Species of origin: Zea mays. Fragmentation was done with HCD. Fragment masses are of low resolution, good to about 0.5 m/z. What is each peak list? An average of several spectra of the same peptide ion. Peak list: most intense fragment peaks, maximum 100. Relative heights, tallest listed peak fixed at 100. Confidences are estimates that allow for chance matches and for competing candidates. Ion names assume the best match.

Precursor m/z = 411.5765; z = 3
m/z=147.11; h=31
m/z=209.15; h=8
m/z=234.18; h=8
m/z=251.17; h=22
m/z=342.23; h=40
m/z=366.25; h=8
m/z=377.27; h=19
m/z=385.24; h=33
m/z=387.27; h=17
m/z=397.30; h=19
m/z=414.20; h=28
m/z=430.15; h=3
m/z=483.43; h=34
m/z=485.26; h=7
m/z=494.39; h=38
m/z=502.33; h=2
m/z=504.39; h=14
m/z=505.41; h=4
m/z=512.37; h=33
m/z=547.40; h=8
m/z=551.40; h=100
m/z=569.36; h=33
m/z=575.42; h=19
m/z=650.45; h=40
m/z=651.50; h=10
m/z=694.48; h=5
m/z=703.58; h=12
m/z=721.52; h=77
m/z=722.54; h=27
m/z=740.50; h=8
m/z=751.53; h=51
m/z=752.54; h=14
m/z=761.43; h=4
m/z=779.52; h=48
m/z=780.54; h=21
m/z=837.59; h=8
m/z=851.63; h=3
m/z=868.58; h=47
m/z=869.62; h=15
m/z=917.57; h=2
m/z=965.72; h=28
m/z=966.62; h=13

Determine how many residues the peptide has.
The peptide is 12 residues long.

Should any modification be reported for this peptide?
Modifications to report: none.

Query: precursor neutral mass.
Neutral mass: 1231.708 Da; formula: (m/z − 1.00728) × 3.

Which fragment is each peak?
147.11 → y1 +K
397.30 → y3 +LH
494.39 → y4 +P
551.40 → y5 +G
650.45 → y6 +V
721.52 → y7 +A
868.58 → y8 +F
965.72 → y9 +P
483.43 → y9^2+
512.37 → b5
851.63 → y8-NH3
251.17 → b3-NH3
651.50 → y6 isotope
722.54 → y7 isotope
869.62 → y8 isotope
966.62 → y9 isotope

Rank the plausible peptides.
{"GIPPFAVGPLHK": 0.99}

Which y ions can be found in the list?
y1, y3, y4, y5, y6, y7, y8 and y9.

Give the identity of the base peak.
For m/z 551.40, the assignment is y5: the last 5 residues (GPLHK), charge 1+.

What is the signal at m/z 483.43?
m/z 483.43 corresponds to y9^2+, i.e. the last 9 residues (PFAVGPLHK), charge 2+.

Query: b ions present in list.
b5.